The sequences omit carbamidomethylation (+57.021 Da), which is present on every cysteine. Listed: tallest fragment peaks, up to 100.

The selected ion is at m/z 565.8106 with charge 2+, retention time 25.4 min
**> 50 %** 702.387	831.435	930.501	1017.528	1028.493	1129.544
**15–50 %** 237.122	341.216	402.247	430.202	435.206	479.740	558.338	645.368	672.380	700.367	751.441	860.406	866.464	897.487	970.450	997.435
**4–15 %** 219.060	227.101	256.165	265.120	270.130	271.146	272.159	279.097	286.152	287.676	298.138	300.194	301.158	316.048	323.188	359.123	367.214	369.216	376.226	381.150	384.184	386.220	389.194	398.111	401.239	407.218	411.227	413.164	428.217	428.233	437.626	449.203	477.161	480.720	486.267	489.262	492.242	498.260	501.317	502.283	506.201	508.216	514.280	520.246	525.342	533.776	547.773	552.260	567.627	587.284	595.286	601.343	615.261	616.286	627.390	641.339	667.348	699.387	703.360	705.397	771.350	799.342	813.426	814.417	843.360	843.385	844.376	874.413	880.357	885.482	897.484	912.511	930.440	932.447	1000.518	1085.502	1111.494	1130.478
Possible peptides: {"ISVEGSGVQVR": "secure"}
Mods: none; Chemical formula: C47H83N15O17; Intensity explained: 32%; Bond coverage: 8 of 10; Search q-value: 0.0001; Protein match: TonB-dependent receptor (CCNA_00827, A0A0H3C7W6); Protein's organism: Caulobacter vibrioides; Measured neutral mass: 1129.607 Da; Order not fixed by the main ion series: Q9-R11
Peak labels: y3+ (402.247), y4+ (501.317), y5+ (558.338), y6+ (645.368), y6++ (323.188), y7+ (702.387), y8+ (831.435), y9+ (930.501), y10+ (1017.528), b3+ (300.194), y8-H2O+ (813.426), y8-NH3+ (814.417), y8-H2O++ (407.218), y10-NH3+ (1000.518), b4-H2O+ (411.227)

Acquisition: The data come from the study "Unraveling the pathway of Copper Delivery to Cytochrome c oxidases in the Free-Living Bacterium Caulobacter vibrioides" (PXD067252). Source organism: Caulobacter vibrioides NA1000. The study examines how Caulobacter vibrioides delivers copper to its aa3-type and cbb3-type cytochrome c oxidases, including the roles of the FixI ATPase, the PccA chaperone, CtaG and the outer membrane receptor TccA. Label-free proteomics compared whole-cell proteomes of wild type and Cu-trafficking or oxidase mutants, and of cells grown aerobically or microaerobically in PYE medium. Protease used: trypsin. The spectra were recorded on timsTOF Pro.